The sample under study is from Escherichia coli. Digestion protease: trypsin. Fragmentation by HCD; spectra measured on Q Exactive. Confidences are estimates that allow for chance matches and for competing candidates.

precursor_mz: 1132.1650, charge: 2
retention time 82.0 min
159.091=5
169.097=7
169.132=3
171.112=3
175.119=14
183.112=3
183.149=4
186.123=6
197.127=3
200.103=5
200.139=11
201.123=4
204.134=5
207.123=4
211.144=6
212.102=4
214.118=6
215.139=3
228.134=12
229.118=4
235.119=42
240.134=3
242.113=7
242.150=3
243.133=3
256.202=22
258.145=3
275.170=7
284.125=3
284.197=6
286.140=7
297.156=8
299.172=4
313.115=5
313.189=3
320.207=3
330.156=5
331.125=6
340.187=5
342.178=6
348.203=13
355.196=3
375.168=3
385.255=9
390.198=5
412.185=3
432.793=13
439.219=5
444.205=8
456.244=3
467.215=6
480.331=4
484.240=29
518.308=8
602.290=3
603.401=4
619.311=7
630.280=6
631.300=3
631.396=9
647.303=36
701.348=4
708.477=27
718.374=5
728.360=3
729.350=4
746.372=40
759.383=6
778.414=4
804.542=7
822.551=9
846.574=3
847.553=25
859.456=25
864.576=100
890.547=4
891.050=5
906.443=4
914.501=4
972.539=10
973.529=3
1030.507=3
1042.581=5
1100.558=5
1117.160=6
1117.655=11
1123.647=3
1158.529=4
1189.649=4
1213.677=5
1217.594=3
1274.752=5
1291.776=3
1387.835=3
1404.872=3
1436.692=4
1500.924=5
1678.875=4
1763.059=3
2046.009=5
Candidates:
1. [Carbamidomethyl]-SPIEYVLIQLADPLLRPIR, probability 75%
Neutral mass: 2262.315 Da
Labelled peaks: 175.12 (y1); 183.15 (int. PI-28); 211.14 (int. PI); 214.12 (a2); 215.14 (int. IE-28); 242.11 (b2); 242.15 (int. IQ); 243.13 (int. IE); 284.13 (int. ADP); 313.19 (int. QLA); 340.19 (int. PIE); 355.20 (b3); 385.26 (y3); 456.24 (a4); 480.33 (int. PLLR); 484.24 (b4); 619.31 (a5); 647.30 (b5); 718.37 (a6); 728.36 (b6-18); 746.37 (b6); 847.55 (y7-17); 859.46 (b7); 864.58 (y7); 890.55 (y15^2+); 891.05 (y15^2+ isotope); 972.54 (b8); 1123.65 (parent-17^2+); 1213.68 (b10); 1274.75 (y11-17); 1291.78 (y11); 1387.84 (y12-17); 1404.87 (y12); 1500.92 (y13-17); 1763.06 (y15-17)